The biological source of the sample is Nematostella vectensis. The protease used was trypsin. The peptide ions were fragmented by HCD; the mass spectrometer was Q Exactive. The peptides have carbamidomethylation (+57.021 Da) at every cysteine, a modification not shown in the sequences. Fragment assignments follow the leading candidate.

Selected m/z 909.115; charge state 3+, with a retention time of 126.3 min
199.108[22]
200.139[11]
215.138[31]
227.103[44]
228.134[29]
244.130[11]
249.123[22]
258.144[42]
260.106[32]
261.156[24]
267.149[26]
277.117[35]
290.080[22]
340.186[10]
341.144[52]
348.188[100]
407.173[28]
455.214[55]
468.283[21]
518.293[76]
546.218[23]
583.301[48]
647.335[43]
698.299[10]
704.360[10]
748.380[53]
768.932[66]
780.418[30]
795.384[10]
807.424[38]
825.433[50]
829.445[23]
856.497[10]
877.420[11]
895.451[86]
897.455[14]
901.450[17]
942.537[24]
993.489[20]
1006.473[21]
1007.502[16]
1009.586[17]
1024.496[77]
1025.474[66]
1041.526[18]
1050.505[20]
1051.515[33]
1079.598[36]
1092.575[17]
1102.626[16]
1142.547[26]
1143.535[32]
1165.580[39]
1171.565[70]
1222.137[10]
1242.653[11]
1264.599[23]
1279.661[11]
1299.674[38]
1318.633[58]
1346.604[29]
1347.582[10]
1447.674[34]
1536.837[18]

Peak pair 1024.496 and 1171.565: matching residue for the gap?
The residue matching the gap of 147.069 is phenylalanine (F), residue mass 147.068.

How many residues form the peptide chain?
Length: 23 residues.

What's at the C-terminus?
K = lysine.

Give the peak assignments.
261.156 y2, 348.188 y3, 518.293 y5, 647.335 y6, 748.380 y7, 895.451 y8, 1024.496 y9, 1171.565 y10, 1318.633 y11, 1447.674 y12, 468.283 b4, 825.433 b7, 1165.580 b10, 704.360 b12^2, 244.130 y2-NH3, 807.424 b7-H2O, 215.138 a2, 199.108 internal PE-CO, 200.139 internal NL-CO, 227.103 internal PE, 228.134 internal NL, 249.123 internal FT, 258.144 internal GIS, 277.117 internal EF, 340.186 internal PEL, 341.144 internal PEN, 455.214 internal PELD

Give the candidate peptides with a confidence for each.
EIKPELDPENLEFFEFTEGISNK
Assignment confidence: 99%